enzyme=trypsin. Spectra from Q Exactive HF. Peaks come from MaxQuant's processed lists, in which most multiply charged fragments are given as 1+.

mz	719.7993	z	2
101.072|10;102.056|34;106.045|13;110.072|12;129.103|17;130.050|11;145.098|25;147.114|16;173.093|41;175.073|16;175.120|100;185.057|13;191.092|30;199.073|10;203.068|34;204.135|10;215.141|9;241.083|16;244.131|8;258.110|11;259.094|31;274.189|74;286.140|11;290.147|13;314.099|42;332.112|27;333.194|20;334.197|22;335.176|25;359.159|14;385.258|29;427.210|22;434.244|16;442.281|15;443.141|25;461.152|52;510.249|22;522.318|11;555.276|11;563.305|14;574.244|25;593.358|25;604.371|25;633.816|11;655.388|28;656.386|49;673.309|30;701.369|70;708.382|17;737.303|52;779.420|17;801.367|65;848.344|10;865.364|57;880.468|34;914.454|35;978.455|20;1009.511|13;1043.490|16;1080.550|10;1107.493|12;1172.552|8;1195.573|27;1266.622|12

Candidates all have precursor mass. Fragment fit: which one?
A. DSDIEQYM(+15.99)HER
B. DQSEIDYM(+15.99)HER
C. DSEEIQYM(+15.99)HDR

Answer: C

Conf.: near certain, 99%
Identified fragments: y1 (175.120), y6-CH4SO (801.367), b7 (865.364), b4 (461.152), y5 (737.303), b3-H2O (314.099), y7-CH4SO (914.454), b2 (203.068), immonium E (102.056), y5-CH4SO (673.309), b3 (332.112), b4-H2O (443.141), b5 (574.244), y4-CH4SO (510.249), y3 (427.210), y7 (978.455), a2 (175.073), y2 (290.147), b2-H2O (185.057), immonium H (110.072), y8 (1107.493), immonium Q (101.072), b7-NH3 (848.344)